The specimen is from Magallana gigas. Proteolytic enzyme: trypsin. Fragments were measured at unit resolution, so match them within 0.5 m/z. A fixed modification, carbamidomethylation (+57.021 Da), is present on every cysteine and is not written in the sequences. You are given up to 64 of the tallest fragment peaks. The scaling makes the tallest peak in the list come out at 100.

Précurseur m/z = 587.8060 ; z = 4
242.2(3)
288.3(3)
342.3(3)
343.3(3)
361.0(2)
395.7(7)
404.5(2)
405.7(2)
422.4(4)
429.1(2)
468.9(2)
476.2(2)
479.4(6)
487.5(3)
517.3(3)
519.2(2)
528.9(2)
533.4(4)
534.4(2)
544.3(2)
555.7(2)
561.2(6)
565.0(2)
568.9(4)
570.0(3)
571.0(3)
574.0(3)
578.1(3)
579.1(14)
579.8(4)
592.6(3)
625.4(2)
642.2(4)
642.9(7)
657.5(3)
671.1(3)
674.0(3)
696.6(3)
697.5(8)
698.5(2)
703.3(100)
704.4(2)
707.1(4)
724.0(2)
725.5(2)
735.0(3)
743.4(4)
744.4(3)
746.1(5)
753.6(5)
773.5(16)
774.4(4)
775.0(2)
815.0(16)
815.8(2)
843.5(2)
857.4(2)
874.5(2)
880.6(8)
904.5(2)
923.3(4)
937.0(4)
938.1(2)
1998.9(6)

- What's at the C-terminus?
  K = lysine.

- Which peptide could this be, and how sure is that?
  #1 LKPHLMSEEVPEDWDAKPVK (prob. 0.99)

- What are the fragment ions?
  242.2 -> b2; 422.4 -> y7++; 468.9 -> b8++; 476.2 -> b4; 533.4 -> b9++; 544.3 -> y9++; 642.2 -> y11++; 657.5 -> y6; 703.3 -> y18+++ or b6-NH3; 707.1 -> y12++; 753.6 -> b13++; 815.0 -> y14++; 843.5 -> y7; 880.6 -> y15++; 937.0 -> y16++